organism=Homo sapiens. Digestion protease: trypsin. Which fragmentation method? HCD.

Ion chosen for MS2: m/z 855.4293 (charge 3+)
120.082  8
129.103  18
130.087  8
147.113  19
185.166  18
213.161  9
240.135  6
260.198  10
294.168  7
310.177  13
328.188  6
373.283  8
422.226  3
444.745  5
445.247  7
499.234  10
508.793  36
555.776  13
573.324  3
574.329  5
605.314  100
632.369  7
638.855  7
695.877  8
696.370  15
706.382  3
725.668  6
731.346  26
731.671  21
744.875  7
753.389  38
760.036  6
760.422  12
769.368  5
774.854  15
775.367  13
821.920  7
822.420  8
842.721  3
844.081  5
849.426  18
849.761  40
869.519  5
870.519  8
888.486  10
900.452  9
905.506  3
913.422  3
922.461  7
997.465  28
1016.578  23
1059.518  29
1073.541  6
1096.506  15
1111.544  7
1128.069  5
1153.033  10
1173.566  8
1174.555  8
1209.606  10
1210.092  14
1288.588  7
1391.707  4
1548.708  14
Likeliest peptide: HRQPLQQKPYN(deam)NHSEMSDLLK (0.65); or HRQPLQQKPYNN(deam)HSEMSDLLK (0.35)
Too few site-determining ions to place the modification firmly.
Source protein: m7GpppN-mRNA hydrolase (DCP2, Q8IU60)
Location: 292-312
Protein's organism: Homo sapiens
Matched peaks for the first candidate:
120.082  8 ?
129.103  18 y1-H2O
130.087  8 y1-NH3
147.113  19 y1
185.166  18 ?
213.161  9 ?
240.135  6 ?
260.198  10 y2
294.168  7 b2
310.177  13 ?
328.188  6 ?
373.283  8 y3
422.226  3 b3
444.745  5 b7++
445.247  7 ?
499.234  10 ?
508.793  36 b8++
555.776  13 ?
573.324  3 ?
574.329  5 ?
605.314  100 ?
632.369  7 b5
638.855  7 b10++
695.877  8 ?
696.370  15 b11++
706.382  3 y6
725.668  6 ?
731.346  26 ?
731.671  21 ?
744.875  7 b12-NH3++
753.389  38 b12++
760.036  6 ?
760.422  12 b6
769.368  5 ?
774.854  15 y13++
775.367  13 ?
821.920  7 b13++
822.420  8 b13++ 13C
842.721  3 ?
844.081  5 ?
849.426  18 p-H2O+++
849.761  40 p-NH3+++
869.519  5 ?
870.519  8 ?
888.486  10 b7
900.452  9 ?
905.506  3 ?
913.422  3 ?
922.461  7 y8
997.465  28 ?
1016.578  23 b8
1059.518  29 y9
1073.541  6 ?
1096.506  15 b18++
1111.544  7 ?
1128.069  5 ?
1153.033  10 b19++
1173.566  8 y10
1174.555  8 ?
1209.606  10 b20++
1210.092  14 ?
1288.588  7 y11
1391.707  4 b11
1548.708  14 y13